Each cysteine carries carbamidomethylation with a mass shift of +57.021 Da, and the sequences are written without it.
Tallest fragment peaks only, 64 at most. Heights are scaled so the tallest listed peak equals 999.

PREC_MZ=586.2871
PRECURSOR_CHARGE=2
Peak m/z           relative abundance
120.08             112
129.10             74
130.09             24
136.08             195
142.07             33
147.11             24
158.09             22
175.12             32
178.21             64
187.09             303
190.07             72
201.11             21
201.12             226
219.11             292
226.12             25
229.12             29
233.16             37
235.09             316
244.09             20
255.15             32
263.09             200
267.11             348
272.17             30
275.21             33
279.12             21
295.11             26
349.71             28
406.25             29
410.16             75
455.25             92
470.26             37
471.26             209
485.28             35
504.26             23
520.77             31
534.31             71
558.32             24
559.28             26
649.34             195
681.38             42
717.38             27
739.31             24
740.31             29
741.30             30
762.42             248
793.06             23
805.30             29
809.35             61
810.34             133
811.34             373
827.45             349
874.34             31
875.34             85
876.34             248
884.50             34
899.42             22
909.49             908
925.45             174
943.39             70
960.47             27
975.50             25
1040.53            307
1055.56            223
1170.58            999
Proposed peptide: MMFLDQMKK
Match confidence: 0.99
Could also be: none in contention
Chemical formula: C51H86N12O13S3 | Theoretical neutral mass: 1170.5599 Da | Precursor mass error: -0.3 ppm | Bond coverage: 8 of 8 | Measured neutral mass: 1170.560 Da | Residues the ladder does not order: none
Explained peaks: 147.11 -> y1 | 275.21 -> y2 | 406.25 -> y3 | 534.31 -> y4 | 649.34 -> y5 | 762.42 -> y6 | 909.49 -> y7 | 455.25 -> y7++ | 1040.53 -> y8 | 263.09 -> b2 | 410.16 -> b3 | 129.10 -> y1-H2O | 130.09 -> y1-NH3 | 235.09 -> a2 | 120.08 -> imm. F

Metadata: Species in the dataset: Spodoptera frugiperda and Trichoplusia ni. enzyme=trypsin. Note that fragments of known charge are reported as if singly charged.